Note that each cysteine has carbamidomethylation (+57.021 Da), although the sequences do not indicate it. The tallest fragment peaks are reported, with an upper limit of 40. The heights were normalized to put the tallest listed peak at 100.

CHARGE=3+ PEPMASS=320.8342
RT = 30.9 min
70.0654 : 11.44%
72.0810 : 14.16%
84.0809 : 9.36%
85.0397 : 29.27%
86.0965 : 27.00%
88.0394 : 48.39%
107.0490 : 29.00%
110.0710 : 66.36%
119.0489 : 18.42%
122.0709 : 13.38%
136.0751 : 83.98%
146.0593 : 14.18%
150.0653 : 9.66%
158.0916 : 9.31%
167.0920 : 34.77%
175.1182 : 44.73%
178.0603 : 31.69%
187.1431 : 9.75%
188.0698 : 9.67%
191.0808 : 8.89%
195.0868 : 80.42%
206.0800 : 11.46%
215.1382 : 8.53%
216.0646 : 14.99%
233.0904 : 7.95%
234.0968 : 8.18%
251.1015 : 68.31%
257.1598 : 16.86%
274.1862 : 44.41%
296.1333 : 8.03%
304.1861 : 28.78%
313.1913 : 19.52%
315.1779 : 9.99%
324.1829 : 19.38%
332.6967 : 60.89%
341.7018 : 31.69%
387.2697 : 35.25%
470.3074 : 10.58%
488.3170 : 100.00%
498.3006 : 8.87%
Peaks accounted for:
72.0810,immonium V
86.0965,immonium L/I
88.0394,a1+
110.0710,immonium H
136.0751,immonium Y
158.0916,y1-NH3+
167.0920,int GH-CO
175.1182,y1+
187.1431,int TI-CO
195.0868,int GH
215.1382,int TI
251.1015,a2+
257.1598,y2-NH3+
274.1862,y2+
296.1333,int GHT
304.1861,y5-H2O++
313.1913,y5++
332.6967,y6-H2O++
341.7018,y6++
387.2697,y3+
470.3074,y4-H2O+
488.3170,y4+
Peptide matches:
1) DYGHTIVR [0.99]
Modifications: none
Molecular formula: C42H65N13O13
Monoisotopic mass: 959.4825 Da
Intensity explained: 76%
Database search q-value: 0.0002
Observed mass: 959.481 Da
Residues the ladder does not order: D1-Y2

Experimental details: Origin (species): Mytilus edulis. The sample: material: digestive gland mitochondria; extract: phosphoprotein enrichment; treatment: normoxic control. Proteolytic enzyme: trypsin. MS/MS acquired on Q Exactive.